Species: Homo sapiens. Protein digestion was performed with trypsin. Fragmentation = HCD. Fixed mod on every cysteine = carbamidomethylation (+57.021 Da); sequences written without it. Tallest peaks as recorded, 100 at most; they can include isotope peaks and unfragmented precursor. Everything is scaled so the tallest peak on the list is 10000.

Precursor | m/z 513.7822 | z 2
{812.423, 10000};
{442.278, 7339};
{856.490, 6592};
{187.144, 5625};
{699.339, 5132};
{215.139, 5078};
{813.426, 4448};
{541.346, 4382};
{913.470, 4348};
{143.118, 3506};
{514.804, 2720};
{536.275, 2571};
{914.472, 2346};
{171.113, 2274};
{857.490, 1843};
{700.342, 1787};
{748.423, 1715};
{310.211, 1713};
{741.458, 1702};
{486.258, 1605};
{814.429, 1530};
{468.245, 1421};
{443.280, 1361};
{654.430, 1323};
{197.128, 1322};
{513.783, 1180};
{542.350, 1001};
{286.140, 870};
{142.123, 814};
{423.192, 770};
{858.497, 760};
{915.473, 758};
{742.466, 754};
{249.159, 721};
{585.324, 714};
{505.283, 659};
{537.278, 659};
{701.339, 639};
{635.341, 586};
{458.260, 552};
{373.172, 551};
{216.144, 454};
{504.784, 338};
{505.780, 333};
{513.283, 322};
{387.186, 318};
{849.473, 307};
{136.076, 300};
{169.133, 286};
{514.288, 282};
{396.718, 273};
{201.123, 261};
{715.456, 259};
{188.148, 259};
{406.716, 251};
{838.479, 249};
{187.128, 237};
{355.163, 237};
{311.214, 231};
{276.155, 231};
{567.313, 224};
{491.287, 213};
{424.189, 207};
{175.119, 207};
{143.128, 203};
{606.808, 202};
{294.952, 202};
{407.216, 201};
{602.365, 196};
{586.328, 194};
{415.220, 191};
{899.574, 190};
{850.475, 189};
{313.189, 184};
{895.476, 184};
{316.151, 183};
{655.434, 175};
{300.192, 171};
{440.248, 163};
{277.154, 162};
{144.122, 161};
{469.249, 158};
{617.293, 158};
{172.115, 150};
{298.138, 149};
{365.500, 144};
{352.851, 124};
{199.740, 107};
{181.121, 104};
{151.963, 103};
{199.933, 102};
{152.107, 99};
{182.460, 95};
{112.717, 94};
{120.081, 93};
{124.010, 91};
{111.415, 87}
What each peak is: y6 (812.42) | a2 (187.14) | y5 (699.34) | b2 (215.14) | y6 M+1 (813.43) | y7 (913.47) | y4 (536.28) | y7 M+1 (914.47) | y5 M+1 (700.34) | y6-CH4SO (748.42) | b3-H2O (310.21) | y6 M+2 (814.43) | b2-H2O (197.13) | prec++ (513.78) | y3 (423.19) | y7 M+2 (915.47) | int(LY-CO) (249.16) | int(LYLM[+15.9949]) (537.28) | y5-CH4SO (635.34) | b2 M+1 (216.14) | y7-CH4SO (849.47) | imm Y (136.08) | prec++ M+1 (514.29) | a2 M+1 (188.15) | y6++ (406.72) | b3-H2O M+1 (311.21) | y2 (276.16) | b4 (491.29) | int(YLM[+15.9949]) (424.19) | y6++ M+1 (407.22) | y7-CH4SO M+1 (850.48) | int(LY) (277.15)
Proposed peptide: ITLYLM[+15.9949]EK
Certainty: near certain
Monoisotopic mass: 1025.5467 Da
Intensity explained: 52%
Backbone bonds with an ion: 6 of 7